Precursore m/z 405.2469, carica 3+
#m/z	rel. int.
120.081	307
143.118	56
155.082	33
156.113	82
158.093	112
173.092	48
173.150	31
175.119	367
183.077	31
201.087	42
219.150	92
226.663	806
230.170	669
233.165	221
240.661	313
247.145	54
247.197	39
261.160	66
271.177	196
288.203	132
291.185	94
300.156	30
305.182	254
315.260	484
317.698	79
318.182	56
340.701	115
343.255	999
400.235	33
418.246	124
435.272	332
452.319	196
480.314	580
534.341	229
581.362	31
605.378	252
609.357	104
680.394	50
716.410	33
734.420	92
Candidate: (tmt)-LHEAVFLR [0.99]
PTMs: a TMT 6/10/11-plex tag on the N-terminus | Elemental formula: C54[13C]4H93N14[15N]O13 | Calculated monoisotopic mass: 1212.7182 Da | Mass error: +0.6 ppm | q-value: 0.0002 | Residues the ladder does not order: none
Labelled peaks: 120.081 F immonium, 158.093 y1-NH3, 173.092 int EA-CO, 175.119 y1, 183.077 int EA-H2O, 201.087 int EA, 219.150 int VF-CO, 230.170 whole tag, 233.165 int FL-CO, 240.661 b2²⁺, 247.145 int VF, 261.160 int FL, 271.177 y2-NH3, 288.203 y2, 300.156 int EAV, 305.182 b3²⁺, 315.260 a1, 318.182 int AVF, 340.701 b4²⁺, 343.255 b1, 418.246 y3-NH3, 435.272 y3, 452.319 a2, 480.314 b2, 534.341 y4, 581.362 a3, 605.378 y5, 609.357 b3, 680.394 b4, 716.410 y6-H2O, 734.420 y6

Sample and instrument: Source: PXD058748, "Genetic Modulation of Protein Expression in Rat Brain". Derived from Rattus norvegicus. The sample: material: whole brain. The digesting enzyme was trypsin. Tandem mass spectra were obtained on Orbitrap Fusion by means of HCD fragmentation.